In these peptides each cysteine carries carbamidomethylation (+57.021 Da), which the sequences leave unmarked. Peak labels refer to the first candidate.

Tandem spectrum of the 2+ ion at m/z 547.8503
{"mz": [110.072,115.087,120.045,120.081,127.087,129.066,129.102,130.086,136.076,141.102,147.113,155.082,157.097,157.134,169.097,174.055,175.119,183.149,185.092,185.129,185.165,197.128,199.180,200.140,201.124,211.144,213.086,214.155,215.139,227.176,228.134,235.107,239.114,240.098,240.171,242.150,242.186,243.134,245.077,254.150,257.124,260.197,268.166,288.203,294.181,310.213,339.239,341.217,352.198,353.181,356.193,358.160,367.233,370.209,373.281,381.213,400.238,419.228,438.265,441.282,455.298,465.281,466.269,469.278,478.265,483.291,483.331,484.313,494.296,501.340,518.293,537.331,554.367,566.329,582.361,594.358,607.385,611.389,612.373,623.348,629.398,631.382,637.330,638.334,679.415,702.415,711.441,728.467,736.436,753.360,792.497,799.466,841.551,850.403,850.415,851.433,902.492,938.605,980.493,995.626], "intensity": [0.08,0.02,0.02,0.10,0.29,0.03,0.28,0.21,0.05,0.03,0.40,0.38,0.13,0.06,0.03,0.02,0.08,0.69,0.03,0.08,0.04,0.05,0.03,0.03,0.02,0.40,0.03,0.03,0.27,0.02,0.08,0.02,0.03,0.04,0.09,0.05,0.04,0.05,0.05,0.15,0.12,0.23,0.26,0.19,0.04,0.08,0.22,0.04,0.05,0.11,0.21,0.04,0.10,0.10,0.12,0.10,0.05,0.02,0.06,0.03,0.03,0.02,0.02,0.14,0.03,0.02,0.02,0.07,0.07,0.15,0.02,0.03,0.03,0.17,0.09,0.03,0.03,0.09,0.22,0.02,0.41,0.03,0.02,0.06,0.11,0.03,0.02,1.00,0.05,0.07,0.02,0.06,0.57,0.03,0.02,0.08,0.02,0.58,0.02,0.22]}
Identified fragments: y6 at 728.467; int. PL-CO at 183.149; y8 at 938.605; y7 at 841.551; y5 at 629.398; y1 at 147.113; int. PL at 211.144; int. GP at 155.082; int. GP-CO at 127.087; a2 at 129.102; int. GPL at 268.166; y2 at 260.197; y9 at 995.626; a4 at 339.239; y5-NH3 at 612.373; int. VQQ at 356.193; y1-NH3 at 130.086; int. PLVQQ at 566.329; b3 at 254.150; y4 at 501.340; int. LVQQ at 469.278; b2 at 157.097; int. QQ at 257.124; y3 at 373.281; int. PLVQQI at 679.415; b4 at 367.233; int. QQI at 370.209; int. PLV at 310.213; int. VQ at 228.134; y4-NH3 at 484.313; int. QI at 242.150; int. LVQ at 341.217; y2-H2O at 242.186; int. IL-CO at 199.180; b6 at 594.358; int. VQ-CO at 200.140; int. QI-CO at 214.155; y6-NH3 at 711.441; y4-H2O at 483.331; int. QQIL at 483.291; int. IL at 227.176
Best match: VGPLVQQILK
Match probability: 99%
Runners-up: nothing close
Mods: none; Formula: C51H91N13O13; Calculated monoisotopic mass: 1093.6859 Da; Mass error: +0.1 ppm; Intensity explained: 74%; Cleavages seen: 9 of 9; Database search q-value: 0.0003; Order not shown by the fragments: none

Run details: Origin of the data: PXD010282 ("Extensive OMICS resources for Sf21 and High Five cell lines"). Species in the dataset: Spodoptera frugiperda and Trichoplusia ni. Sample details: strain: Sf21; material: cells; extract: tryptic peptides, high pH reversed-phase prefractionated; method: MaxQuant Andromeda peak list, HCD FTMS. Proteins were digested with trypsin. Fragment peaks have been charge-reduced to 1+ wherever their charge could be determined.